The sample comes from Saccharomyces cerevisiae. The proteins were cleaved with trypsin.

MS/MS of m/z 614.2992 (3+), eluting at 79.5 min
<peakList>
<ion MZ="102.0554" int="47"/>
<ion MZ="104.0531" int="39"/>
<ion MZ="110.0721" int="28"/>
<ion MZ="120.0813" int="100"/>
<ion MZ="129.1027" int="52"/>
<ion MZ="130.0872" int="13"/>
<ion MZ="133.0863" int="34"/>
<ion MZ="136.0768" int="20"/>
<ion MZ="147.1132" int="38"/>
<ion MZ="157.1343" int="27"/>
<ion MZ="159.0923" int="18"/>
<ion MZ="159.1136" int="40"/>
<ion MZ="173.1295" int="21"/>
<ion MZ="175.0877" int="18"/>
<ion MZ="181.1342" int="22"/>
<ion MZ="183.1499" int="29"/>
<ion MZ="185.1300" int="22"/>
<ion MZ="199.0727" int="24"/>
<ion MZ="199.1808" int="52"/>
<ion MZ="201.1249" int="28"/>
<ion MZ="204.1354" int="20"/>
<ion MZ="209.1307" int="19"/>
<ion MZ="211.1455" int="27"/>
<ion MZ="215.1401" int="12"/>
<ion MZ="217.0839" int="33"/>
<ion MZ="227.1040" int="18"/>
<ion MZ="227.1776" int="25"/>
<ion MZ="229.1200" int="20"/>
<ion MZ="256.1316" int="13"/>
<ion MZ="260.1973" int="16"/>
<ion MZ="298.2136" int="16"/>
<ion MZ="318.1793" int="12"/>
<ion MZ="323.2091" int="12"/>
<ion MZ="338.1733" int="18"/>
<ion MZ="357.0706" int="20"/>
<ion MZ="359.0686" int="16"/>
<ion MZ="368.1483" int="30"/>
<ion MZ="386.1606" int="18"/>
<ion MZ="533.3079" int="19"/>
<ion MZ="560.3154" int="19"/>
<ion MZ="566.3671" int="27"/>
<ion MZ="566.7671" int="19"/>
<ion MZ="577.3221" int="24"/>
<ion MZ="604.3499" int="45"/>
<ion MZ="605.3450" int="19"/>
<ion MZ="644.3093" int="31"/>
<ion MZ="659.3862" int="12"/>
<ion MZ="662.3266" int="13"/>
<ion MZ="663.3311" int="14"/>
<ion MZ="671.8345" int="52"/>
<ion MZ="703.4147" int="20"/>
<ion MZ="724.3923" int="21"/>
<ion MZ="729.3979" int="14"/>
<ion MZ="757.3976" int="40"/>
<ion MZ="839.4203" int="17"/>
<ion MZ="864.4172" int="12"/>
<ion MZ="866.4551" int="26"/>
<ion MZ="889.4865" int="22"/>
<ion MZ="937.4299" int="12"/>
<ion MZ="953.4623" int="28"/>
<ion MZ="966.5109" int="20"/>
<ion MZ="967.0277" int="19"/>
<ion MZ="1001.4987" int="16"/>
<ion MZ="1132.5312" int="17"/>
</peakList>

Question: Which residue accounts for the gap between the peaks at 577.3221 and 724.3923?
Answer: The residue mass of phenylalanine (F) is 147.0684, which matches the gap of 147.0702.

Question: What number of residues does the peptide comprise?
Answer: The peptide has 15 residues.

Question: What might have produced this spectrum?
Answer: KVWDDIMNDFESTIK
Certainty: 99%

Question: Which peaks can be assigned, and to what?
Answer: y1 at 147.1132, y2 at 260.1973, y5 at 577.3221, y6 at 724.3923, y7 at 839.4203, y8 at 953.4623, b5 at 644.3093, b6 at 757.3976, y1-H2O at 129.1027, y1-NH3 at 130.0872, b2-NH3 at 211.1455, a6 at 729.3979, Imm-E at 102.0554, Imm-M at 104.0531, Imm-F at 120.0813, Imm-W at 159.0923

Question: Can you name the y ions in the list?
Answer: y1, y2, y5, y6, y7 and y8.

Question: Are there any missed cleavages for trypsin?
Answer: 1: after K1.

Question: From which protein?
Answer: Protein SEY1 (SEY1, Q99287), residues 490 to 504.